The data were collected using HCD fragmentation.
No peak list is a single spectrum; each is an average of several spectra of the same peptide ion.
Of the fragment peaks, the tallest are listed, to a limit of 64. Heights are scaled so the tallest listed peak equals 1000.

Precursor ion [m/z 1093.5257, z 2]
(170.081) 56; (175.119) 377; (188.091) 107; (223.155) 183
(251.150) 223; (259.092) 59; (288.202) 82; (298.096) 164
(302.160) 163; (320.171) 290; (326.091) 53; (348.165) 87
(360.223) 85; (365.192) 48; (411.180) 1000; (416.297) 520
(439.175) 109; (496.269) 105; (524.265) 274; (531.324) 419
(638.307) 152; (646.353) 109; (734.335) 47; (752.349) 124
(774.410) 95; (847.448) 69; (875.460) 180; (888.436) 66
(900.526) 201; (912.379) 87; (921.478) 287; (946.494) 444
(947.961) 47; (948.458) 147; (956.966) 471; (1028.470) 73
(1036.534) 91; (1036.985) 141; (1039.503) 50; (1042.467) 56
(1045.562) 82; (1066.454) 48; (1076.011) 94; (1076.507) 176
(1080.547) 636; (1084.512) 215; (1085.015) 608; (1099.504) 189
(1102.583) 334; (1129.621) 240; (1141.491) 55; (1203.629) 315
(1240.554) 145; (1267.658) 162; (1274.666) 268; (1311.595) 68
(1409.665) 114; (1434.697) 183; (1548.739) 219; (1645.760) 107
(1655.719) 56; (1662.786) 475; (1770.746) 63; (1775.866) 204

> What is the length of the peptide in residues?
Residues: 19.

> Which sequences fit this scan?
IC(cam)HLNNC(cam)ATGVATQDDKLR, near certain

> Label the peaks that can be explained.
y1: 175.119
y2: 288.202
y3: 416.297
y4: 531.324
y5: 646.353
y6: 774.410
y7: 875.460
y8: 946.494
y9: 1045.562
y10: 1102.583
y11: 1203.629
y12: 1274.666
y13: 1434.697
y14: 1548.739
y15: 1662.786
y16: 1775.866
y16++: 888.436
y17++: 956.966
y18++: 1036.985
b3: 411.180
b4: 524.265
b5: 638.307
b6: 752.349
b7: 912.379
b10: 1141.491
b11: 1240.554
b12: 1311.595
b15: 1655.719
b16: 1770.746
y15-NH3: 1645.760
y17-H2O++: 947.961
y17-NH3++: 948.458
y18-NH3++: 1028.470
b6-H2O: 734.335
b9-H2O: 1066.454
a4: 496.269
precursor-H2O++: 1084.512
precursor-NH3++: 1085.015
internal HL-CO: 223.155
internal HL: 251.150
internal C(cam)H: 298.096
internal HLN: 365.192

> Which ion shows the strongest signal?
Assignment for m/z 411.180: b3, i.e. the first 3 residues (ICH), charge 1+.

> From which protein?
Glutamate synthase [NADPH] large chain (gltB, P09831), residues 1107 to 1125.

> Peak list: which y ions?
y1, y2, y3, y4, y5, y6, y7, y8, y9, y10, y11, y12, y13, y14, y15, y16, y17 and y18.

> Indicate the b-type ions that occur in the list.
b3, b4, b5, b6, b7, b10, b11, b12, b15 and b16.